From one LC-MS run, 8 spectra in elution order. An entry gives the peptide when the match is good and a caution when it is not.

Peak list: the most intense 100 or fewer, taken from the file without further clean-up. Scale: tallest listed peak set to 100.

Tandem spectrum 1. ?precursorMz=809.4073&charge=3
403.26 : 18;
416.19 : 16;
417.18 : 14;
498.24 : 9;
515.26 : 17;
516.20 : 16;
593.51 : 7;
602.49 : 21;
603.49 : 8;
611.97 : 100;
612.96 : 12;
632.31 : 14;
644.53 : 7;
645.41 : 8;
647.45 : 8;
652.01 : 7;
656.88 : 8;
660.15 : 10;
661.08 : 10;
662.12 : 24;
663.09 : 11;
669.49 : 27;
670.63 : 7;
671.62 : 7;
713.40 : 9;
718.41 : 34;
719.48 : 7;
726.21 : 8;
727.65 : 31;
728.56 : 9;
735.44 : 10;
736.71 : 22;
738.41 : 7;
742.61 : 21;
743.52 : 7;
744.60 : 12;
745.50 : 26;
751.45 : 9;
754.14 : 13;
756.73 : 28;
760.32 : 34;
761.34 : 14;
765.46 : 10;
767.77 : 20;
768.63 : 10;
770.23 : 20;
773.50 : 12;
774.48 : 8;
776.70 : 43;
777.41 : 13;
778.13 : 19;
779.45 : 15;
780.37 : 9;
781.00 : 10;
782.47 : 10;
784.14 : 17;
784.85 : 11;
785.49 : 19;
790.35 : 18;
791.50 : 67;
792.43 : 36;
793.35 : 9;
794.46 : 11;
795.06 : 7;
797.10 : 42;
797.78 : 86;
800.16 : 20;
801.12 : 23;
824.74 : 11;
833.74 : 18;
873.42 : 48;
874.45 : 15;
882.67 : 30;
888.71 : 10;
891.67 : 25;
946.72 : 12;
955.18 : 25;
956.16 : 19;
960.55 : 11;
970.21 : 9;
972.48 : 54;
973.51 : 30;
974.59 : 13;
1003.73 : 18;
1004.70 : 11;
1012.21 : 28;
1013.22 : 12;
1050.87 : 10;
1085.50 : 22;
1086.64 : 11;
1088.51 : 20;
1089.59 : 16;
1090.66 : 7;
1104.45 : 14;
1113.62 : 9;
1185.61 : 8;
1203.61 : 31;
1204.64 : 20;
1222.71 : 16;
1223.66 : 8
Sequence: VTAEDKGTGTKN[Deamidated]HIVIQNDNNR selected as M+1
Conf.: strong
Modified residues: deamidation on N12
Share of listed intensity explained: 34%
Order not fixed by the main ion series: V1-K6, G7-G9, N18-D19, N20-R22
Identified fragments: {"611.97": "y10++", "972.48": "y8+", "873.42": "y7+", "760.32": "y6+", "727.65": "b14++", "1203.61": "b12+", "973.51": "y8+ M+1", "1012.21": "b19++", "669.49": "y11++", "891.67": "y16++", "1085.50": "y9+", "602.49": "b12++", "1088.51": "b11+", "403.26": "y3+", "784.14": "y13++", "1089.59": "b11+ M+1", "1222.71": "y10+", "874.45": "y7+ M+1", "632.31": "y5+", "761.34": "y6+ M+1", "1086.64": "y9+ M+1", "960.55": "b10+", "498.24": "b5-H2O+", "1223.66": "y10+ M+1", "1185.61": "b12-H2O+", "593.51": "b12-H2O++"}

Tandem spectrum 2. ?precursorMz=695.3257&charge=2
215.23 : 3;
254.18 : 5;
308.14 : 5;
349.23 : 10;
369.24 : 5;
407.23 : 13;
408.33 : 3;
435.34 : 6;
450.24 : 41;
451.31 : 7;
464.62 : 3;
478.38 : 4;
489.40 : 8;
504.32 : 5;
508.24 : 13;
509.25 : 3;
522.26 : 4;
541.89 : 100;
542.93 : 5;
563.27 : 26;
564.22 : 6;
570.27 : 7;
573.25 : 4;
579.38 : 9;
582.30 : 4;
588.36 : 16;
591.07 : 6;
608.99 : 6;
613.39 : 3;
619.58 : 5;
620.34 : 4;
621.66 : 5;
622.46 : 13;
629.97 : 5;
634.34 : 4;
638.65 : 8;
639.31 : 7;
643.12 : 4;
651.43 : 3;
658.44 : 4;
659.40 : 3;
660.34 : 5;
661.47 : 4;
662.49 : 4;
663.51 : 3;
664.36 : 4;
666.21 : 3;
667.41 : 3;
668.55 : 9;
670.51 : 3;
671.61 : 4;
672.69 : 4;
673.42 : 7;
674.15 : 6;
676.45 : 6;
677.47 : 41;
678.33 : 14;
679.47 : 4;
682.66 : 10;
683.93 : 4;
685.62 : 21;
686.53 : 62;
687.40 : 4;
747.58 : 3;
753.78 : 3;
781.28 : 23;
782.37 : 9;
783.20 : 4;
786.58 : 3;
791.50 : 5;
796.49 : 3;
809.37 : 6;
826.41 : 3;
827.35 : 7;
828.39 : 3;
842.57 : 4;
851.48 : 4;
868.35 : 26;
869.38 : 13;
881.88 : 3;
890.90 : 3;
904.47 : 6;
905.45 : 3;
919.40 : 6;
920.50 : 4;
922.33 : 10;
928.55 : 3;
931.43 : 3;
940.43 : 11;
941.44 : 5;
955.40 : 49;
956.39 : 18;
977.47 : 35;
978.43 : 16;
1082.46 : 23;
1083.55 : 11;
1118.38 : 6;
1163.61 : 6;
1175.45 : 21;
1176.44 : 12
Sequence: LTGYSSSMITC[Propionamide]R
Conf.: moderate
Identified fragments: {"686.53": "prec-H2O++", "955.40": "y8+", "450.24": "y3+", "563.27": "y4+", "868.35": "y7+", "781.28": "y6+", "1175.45": "y10+", "956.39": "y8+ M+1", "588.36": "y10++", "869.38": "y7+ M+1", "407.23": "a4+", "1176.44": "y10+ M+1", "940.43": "b9+", "349.23": "y2+", "922.33": "b9-H2O+", "782.37": "y6+ M+1", "579.38": "y10-H2O++", "638.65": "y11++", "451.31": "y3+ M+1", "827.35": "b8+", "809.37": "b8-H2O+", "1118.38": "y9+", "564.22": "y4+ M+1", "941.44": "b9+ M+1", "254.18": "b3-H2O+", "522.26": "b5+", "215.23": "b2+", "828.39": "b8+ M+1"}

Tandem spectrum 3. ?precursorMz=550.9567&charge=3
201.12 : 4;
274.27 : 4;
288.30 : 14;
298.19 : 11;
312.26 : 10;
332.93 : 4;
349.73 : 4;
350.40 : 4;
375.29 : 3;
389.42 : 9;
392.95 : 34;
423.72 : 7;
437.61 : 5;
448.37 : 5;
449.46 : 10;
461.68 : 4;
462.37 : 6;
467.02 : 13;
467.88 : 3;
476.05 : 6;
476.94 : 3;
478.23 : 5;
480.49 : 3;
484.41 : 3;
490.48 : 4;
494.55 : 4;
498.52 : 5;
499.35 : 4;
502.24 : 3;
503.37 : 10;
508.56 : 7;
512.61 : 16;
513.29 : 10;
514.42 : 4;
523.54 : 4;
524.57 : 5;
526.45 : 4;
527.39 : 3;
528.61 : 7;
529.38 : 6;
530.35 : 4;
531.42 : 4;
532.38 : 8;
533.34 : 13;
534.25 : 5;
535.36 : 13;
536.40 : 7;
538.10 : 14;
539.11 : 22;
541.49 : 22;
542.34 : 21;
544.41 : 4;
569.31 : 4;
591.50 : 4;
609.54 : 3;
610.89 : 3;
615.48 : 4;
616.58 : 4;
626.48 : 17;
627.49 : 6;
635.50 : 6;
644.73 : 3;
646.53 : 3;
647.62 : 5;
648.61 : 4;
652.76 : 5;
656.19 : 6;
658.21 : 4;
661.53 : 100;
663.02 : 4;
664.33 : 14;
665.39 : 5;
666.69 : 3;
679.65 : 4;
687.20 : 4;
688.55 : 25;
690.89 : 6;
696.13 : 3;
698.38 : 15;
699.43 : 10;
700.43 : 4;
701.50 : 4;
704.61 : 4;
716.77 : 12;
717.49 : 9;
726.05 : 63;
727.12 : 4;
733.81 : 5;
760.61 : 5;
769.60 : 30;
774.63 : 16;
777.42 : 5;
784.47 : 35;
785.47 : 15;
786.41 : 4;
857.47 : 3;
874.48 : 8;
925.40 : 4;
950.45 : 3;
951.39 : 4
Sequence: not identified

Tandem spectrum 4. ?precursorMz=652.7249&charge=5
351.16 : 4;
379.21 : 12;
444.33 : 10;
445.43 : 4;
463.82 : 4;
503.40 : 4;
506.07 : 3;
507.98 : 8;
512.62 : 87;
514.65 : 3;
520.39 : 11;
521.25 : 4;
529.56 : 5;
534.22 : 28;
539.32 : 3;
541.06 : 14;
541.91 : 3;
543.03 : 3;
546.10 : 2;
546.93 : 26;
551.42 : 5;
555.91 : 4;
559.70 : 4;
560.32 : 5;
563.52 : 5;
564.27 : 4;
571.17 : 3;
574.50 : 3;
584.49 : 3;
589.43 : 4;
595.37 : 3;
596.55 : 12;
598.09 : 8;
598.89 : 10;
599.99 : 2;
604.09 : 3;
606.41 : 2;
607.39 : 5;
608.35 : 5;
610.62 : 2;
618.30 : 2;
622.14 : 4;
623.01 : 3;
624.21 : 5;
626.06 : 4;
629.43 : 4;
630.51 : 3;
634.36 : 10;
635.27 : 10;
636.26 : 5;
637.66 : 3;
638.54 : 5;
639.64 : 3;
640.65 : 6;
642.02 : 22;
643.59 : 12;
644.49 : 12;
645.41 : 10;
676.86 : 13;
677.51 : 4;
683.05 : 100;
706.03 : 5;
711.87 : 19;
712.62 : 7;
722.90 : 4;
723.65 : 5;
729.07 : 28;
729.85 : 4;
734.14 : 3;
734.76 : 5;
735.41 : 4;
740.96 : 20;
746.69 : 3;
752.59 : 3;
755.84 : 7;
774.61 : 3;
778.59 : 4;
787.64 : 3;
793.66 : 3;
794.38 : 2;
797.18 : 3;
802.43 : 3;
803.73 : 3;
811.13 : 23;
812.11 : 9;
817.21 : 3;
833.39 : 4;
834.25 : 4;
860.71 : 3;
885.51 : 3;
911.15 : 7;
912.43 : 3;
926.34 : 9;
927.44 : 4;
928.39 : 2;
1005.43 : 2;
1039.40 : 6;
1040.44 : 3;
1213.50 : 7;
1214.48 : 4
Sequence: KMMEEYNISSPQTVPATGPHGMVNKGDVLK selected as M+1
Conf.: very weak
Other possibilities: KMMEEYNISSPQTVPATGPHGMVN[Deamidated]KGDVLK (very weak)
The 1 Da shift has two readings: isotope or deamidation.
Identified fragments (first sequence): {"683.05": "y20+++", "811.13": "y16++", "740.96": "y22+++", "711.87": "y21+++", "541.06": "y16+++", "520.39": "b8++ or b4+", "926.34": "b7+", "1213.50": "b10+", "1039.40": "b8+", "1214.48": "b10+ M+1", "927.44": "b7+ M+1", "1040.44": "b8+ M+1"}

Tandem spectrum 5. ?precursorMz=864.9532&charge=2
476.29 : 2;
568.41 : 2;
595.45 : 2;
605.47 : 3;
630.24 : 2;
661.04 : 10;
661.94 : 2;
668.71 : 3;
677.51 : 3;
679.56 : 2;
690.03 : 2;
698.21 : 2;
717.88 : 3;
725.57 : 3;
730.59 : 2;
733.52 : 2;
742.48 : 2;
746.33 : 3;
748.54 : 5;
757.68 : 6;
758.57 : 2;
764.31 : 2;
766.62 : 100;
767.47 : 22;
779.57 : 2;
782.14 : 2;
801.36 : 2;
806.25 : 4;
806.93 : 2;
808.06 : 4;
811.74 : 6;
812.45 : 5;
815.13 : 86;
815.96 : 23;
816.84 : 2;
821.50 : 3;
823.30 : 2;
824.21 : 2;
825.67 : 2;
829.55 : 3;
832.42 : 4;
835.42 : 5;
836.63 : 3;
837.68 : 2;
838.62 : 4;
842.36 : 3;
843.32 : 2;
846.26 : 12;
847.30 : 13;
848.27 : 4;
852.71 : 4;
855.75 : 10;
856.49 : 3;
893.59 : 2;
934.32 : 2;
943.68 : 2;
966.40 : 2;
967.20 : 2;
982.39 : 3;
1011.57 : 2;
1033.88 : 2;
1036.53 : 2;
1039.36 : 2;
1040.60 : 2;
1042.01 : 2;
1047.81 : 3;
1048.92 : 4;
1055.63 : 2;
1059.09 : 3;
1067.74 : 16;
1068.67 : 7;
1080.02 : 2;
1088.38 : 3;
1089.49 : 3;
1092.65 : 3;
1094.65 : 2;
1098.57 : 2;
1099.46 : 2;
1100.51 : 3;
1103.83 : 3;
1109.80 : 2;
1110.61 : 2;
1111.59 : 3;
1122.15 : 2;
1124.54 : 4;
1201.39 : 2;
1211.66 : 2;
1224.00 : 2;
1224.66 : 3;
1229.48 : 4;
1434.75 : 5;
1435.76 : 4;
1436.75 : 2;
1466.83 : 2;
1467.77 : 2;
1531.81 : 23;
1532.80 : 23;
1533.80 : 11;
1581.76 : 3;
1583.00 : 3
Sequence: VPPPINQFSGSQTLDK selected as M+1
Conf.: very strong
Modified residues: none
Share of listed intensity explained: 47%
Order not fixed by the main ion series: P4-F8, G10-S11, Q12-L14
Identified fragments: {"766.62": "y14++", "815.13": "y15++", "1531.81": "y14+", "1532.80": "y14+ M+1", "855.75": "prec-H2O++", "748.54": "y7+", "835.42": "y8+", "1434.75": "y13+", "1124.54": "b11+", "1435.76": "y13+ M+1", "1092.65": "y10-H2O+", "717.88": "y13++", "1581.76": "b15+", "893.59": "b8+", "1466.83": "b14+", "1467.77": "b14+ M+1"}

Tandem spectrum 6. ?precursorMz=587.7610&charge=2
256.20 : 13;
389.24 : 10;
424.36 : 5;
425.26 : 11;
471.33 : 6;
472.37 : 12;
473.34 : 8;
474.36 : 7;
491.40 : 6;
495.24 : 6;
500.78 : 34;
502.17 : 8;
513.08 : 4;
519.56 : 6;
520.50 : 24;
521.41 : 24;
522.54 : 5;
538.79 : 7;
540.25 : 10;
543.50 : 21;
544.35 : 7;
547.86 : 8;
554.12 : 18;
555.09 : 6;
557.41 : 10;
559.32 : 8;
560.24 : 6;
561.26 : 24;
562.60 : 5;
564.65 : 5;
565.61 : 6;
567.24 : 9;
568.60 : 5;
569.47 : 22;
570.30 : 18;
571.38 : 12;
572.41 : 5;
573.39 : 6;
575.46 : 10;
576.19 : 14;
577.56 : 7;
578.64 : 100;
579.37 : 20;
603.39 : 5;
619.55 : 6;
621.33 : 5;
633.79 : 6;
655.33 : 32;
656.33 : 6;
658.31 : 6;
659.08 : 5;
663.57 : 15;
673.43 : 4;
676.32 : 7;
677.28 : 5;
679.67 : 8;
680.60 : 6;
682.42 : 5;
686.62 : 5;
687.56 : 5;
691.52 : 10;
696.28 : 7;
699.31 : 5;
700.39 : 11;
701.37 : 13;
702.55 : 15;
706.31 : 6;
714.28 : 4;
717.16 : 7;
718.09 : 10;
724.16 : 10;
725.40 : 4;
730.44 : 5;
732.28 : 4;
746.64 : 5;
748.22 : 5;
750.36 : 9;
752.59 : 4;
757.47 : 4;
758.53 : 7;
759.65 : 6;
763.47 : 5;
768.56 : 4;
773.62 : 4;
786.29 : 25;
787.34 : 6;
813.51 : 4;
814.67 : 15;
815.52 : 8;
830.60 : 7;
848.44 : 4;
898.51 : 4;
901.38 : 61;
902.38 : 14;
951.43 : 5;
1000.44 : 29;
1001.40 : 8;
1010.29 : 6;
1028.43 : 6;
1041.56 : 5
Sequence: SSVN[Deamidated]MTEFMK
Conf.: very strong
Modified residues: deamidation on N4
Error: +2.4 ppm
Share of listed intensity explained: 38%
Order not fixed by the main ion series: F8-M9
Identified fragments: {"578.64": "prec-H2O++", "901.38": "y7+", "500.78": "y8++", "655.33": "y5+", "1000.44": "y8+", "786.29": "y6+", "554.12": "y4+", "902.38": "y7+ M+1", "256.20": "b3-H2O+", "425.26": "y3+", "389.24": "b4+", "750.36": "b7+", "502.17": "b5-H2O+", "1001.40": "y8+ M+1", "656.33": "y5+ M+1", "1028.43": "b9+", "787.34": "y6+ M+1", "555.09": "y4+ M+1", "621.33": "b6+", "732.28": "b7-H2O+"}

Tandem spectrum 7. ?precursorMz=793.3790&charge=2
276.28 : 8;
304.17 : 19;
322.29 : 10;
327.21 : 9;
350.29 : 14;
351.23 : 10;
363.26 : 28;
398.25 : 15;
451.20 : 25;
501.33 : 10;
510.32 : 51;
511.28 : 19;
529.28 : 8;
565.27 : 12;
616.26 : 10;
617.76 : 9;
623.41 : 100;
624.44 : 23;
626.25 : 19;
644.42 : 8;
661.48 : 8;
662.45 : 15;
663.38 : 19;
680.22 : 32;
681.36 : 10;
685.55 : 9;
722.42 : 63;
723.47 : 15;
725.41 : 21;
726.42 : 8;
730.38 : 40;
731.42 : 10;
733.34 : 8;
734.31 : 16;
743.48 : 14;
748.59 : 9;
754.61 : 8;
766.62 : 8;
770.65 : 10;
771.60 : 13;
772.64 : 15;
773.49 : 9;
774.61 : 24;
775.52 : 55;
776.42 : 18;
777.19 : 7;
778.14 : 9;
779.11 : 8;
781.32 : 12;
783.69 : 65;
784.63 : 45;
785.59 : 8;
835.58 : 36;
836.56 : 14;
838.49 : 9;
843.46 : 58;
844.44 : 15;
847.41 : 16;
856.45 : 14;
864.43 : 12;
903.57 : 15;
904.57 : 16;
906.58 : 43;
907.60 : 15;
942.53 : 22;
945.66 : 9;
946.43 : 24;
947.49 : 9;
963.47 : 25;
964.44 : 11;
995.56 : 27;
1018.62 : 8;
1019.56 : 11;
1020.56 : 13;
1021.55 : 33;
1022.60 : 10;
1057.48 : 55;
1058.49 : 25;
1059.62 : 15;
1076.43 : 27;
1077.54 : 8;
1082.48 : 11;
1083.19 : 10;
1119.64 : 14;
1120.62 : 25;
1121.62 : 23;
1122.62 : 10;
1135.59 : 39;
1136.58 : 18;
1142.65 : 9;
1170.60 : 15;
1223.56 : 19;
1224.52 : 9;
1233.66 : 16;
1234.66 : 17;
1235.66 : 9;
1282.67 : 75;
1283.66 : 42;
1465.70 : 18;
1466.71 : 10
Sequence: C[Propionamide]EFNDALVLFSEK
Conf.: moderate
Identified fragments: {"623.41": "y5+", "1282.67": "y11+", "722.42": "y6+", "510.32": "y4+", "906.58": "y8+", "1283.66": "y11+ M+1", "1135.59": "y10+", "835.58": "y7+", "1021.55": "y9+", "680.22": "b5+", "363.26": "y3+", "963.47": "b8+", "451.20": "b3+", "946.43": "b8-NH3+", "624.44": "y5+ M+1", "511.28": "y4+ M+1", "304.17": "b2+", "1223.56": "b10+", "1136.58": "y10+ M+1", "734.31": "b6-NH3+", "723.47": "y6+ M+1", "907.60": "y8+ M+1", "836.56": "y7+ M+1", "864.43": "b7+", "565.27": "b4+", "964.44": "b8+ M+1", "1022.60": "y9+ M+1", "681.36": "b5+ M+1", "1224.52": "b10+ M+1", "947.49": "b8-NH3+ M+1", "733.34": "b6-H2O+", "276.28": "y2+"}

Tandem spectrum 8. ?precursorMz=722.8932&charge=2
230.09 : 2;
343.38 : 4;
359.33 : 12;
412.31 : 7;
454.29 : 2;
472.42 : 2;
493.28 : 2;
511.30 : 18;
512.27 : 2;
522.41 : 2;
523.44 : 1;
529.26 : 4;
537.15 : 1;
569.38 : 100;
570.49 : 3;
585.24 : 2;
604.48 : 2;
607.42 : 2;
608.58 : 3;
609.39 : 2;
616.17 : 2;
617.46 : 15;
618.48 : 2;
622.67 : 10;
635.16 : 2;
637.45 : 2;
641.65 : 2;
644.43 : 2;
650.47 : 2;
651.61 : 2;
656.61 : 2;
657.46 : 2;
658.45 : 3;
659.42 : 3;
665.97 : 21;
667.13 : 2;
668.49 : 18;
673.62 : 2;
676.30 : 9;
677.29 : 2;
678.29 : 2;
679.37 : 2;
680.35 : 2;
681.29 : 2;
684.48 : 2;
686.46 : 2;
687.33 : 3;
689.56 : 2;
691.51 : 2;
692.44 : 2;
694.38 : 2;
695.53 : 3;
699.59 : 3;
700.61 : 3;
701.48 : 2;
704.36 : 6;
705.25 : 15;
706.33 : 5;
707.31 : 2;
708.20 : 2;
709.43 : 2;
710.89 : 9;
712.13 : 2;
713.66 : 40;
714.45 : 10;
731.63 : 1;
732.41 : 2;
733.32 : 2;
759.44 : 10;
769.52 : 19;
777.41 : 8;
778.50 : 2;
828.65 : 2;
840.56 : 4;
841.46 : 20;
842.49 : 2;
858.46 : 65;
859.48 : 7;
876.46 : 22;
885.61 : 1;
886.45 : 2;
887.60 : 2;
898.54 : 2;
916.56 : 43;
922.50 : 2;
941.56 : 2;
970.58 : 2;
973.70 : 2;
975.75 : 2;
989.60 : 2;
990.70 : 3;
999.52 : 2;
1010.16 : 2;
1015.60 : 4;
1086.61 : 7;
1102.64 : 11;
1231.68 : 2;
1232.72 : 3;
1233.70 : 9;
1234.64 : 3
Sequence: [Carbamidomethyl]-DGLSVFTVPLPSR
Conf.: moderate
Identified fragments: {"569.38": "y5+", "858.46": "b8-H2O+", "916.56": "y8+", "713.66": "prec-H2O++", "876.46": "b8+", "769.52": "y7+", "668.49": "y6+", "511.30": "b5-H2O+", "359.33": "y3+", "1102.64": "y10+", "759.44": "b7-H2O+", "676.30": "b6+", "777.41": "b7+", "1086.61": "b10+", "859.48": "b8-H2O+ M+1", "412.31": "b4-H2O+", "1015.60": "y9+", "529.26": "b5+", "608.58": "y11++", "658.45": "b6-H2O+", "570.49": "y5+ M+1", "472.42": "y4+", "230.09": "b2+", "677.29": "b6+ M+1", "778.50": "b7+ M+1", "512.27": "b5-H2O+ M+1"}

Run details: Organism: Magallana gigas. The sample: material: gill mitochondria; extract: phosphoprotein-enriched mitochondrial proteins. Proteins were subjected to digestion with trypsin. Tandem mass spectra were obtained by CID. Fragments were measured at unit resolution, so match them within 0.5 m/z.